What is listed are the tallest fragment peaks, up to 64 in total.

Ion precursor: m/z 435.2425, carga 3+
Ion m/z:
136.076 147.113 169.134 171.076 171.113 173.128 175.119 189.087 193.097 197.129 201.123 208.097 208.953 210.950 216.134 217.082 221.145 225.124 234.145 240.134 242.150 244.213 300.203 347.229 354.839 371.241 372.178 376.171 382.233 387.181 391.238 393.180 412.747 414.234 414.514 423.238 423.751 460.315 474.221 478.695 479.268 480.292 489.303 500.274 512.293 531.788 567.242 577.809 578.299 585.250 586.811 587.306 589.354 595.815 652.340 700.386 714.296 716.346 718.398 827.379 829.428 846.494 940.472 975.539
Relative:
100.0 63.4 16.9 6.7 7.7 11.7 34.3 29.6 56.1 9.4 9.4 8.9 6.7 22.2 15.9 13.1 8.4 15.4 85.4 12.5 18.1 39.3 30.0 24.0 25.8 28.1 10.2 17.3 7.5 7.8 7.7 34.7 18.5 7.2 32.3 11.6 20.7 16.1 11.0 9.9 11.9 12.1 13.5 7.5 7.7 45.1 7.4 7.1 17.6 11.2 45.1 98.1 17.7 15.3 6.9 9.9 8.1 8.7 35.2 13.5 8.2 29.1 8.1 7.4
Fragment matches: 147.113 (y1); 234.145 (y2); 347.229 (y3); 460.315 (y4); 589.354 (y5); 718.398 (y6); 846.494 (y7); 423.751 (y7^2); 975.539 (y8); 531.788 (y9^2); 595.815 (y10^2); 242.150 (b2); 216.134 (y2-18); 700.386 (y6-18); 479.268 (y8-18^2); 586.811 (y10-18^2); 587.306 (y10-17^2); 225.124 (b2-17); 827.379 (b7-17); 940.472 (b8-17); 173.128 (int LS-28); 189.087 (int SE-28); 201.123 (int LS); 217.082 (int SE); 372.178 (int EEL); 474.221 (int SEKE); 500.274 (int KEEL)
Proposed sequence: IQSEKEELLSK - 99%
Calculated monoisotopic mass: 1302.7031 Da; Bonds covered: 10 of 10; Observed mass: 1302.706 Da

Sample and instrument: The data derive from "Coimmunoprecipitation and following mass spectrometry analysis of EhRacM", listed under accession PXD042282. Sample species: Entamoeba histolytica HM-1:IMSS. The peptides result from digestion with trypsin. Instrument of acquisition: Orbitrap Fusion Lumos.